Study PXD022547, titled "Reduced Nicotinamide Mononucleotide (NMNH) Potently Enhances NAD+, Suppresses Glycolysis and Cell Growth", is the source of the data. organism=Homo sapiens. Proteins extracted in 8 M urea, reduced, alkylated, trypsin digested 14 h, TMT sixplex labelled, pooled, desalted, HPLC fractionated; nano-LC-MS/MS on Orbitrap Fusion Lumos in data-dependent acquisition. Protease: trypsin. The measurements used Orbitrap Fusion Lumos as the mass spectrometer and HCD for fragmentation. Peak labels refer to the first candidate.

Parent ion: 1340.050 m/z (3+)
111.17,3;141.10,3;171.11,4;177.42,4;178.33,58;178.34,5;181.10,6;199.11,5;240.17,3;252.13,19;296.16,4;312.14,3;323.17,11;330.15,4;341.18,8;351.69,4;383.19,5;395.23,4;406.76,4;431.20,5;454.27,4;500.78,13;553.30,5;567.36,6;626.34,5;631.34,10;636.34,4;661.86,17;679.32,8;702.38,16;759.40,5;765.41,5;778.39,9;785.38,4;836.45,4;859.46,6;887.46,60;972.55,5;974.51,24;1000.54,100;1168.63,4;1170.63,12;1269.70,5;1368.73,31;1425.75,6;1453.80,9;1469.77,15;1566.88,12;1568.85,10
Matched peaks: 1000.54 = b8+ | 887.46 = b7+ | 1368.73 = y13+ | 974.51 = y9+ | 702.38 = b5+ | 1469.77 = y14+ | 1566.88 = b14+ | 1170.63 = y11+ | 631.34 = b4+ | 1568.85 = y15+ | 1453.80 = b13+ | 778.39 = y7+ | 679.32 = y6+ | 341.18 = internal PATA | 1425.75 = y28++ | 859.46 = a7+ | 181.10 = internal PT-H2O | 972.55 = a8+ | 759.40 = b6+ | 1269.70 = b11+ | 431.20 = internal PTMT | 383.19 = internal PDGL | 199.11 = internal PT | 553.30 = internal PDGLAV | 296.16 = internal PTP | 636.34 = y12++ | 330.15 = internal PTM | 171.11 = internal GL | 395.23 = internal PTPV | 1168.63 = b10+
Proposed sequence: [TMT6plex]-AMQAAGQIPATALLPTMTPDGLAVTPTPVPVVGSQMTR
Confidence: 90%
Not ruled out: none
Modifications: a TMT 6/10/11-plex tag on the N-terminus
Formula: C173[13C]4H298N45[15N]O53S3
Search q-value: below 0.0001
Source protein: Splicing factor U2AF 65 kDa subunit (U2AF2, P26368)
Location: 109-146
Protein's organism: Homo sapiens
Observed mass: 4017.128 Da